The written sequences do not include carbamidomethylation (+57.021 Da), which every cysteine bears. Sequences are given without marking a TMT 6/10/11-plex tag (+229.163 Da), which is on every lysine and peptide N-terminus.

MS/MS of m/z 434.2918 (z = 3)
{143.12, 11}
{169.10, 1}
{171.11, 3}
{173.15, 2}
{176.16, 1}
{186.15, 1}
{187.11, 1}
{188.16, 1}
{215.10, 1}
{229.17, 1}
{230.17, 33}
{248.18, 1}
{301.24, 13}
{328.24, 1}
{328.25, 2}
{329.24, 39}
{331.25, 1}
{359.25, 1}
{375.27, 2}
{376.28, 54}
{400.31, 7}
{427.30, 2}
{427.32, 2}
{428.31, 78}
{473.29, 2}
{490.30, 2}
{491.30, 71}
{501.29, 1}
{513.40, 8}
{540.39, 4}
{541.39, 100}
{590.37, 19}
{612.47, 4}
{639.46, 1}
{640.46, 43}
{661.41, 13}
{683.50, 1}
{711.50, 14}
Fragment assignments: 376.28 is y1 +K; 491.30 is y2 +D; 590.37 is y3 +V; 661.41 is y4 +A; 329.24 is b1 +V; 428.31 is b2 +V; 541.39 is b3 +L; 640.46 is b4 +V; 711.50 is b5 +A; 359.25 is y1-NH3; 473.29 is y2-H2O; 301.24 is a1; 400.31 is a2; 513.40 is a3; 612.47 is a4; 683.50 is a5; 143.12 is internal-VA-CO; 171.11 is internal-VA; 187.11 is internal-VD-CO; 215.10 is internal-VD; 230.17 is cleaved tag
Candidate peptides:
1. VVLVAVDK | 99%
Calculated mass: 1299.8532 Da
Precursor error: +0.3 ppm
Intensity explained: 95%
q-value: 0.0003
From protein: Complement C3 (C3, P01024)
Protein's organism: Homo sapiens
Neutral mass: 1299.854 Da
Order taken from the database: none

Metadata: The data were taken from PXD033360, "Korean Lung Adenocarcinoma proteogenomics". The sample was taken from Homo sapiens. Recorded for this sample: material: lung tissue; clinical group: never-smoker lung adenocarcinoma without EGFR or ALK alteration; extract: tryptic peptides, high-pH reversed-phase fraction, global proteome; fraction: 22. Protease for the digest: trypsin. The spectra come from Q Exactive, and fragmentation was by HCD.